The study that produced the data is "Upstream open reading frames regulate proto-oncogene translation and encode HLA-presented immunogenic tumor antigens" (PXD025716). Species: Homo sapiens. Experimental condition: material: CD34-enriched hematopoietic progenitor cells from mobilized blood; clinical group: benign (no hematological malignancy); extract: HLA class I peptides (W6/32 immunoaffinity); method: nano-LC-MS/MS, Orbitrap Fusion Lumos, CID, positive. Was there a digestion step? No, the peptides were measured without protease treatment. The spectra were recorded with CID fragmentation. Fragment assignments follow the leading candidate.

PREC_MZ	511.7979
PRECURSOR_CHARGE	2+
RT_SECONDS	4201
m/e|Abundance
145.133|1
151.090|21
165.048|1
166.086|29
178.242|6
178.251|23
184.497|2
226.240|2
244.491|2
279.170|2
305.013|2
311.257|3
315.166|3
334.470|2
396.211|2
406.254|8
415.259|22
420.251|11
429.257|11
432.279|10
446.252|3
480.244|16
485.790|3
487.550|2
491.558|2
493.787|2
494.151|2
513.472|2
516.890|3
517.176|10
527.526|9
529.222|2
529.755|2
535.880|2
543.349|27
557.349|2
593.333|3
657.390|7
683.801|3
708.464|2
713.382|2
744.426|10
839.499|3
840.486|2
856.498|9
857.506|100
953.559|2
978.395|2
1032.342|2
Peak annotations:
166.086: y1+ +F
279.170: y2+ +L
480.244: y4+ +NS
593.333: y5+ +I
543.349: b5+
657.390: b6+ +N
744.426: b7+ +S
857.506: b8+ +L
429.257: b8++
839.499: b8-H2O+
840.486: b8-NH3+
420.251: b8-H2O++
315.166: internal-INS
Candidate peptides:
#1 KSTLINSLF, very high
Modifications: none
Molecular formula: C47H79N11O14
Calculated mass: 1021.5808 Da
Intensity explained: 56%
Bond coverage: 5 of 8
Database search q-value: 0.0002
Neutral mass: 1021.581 Da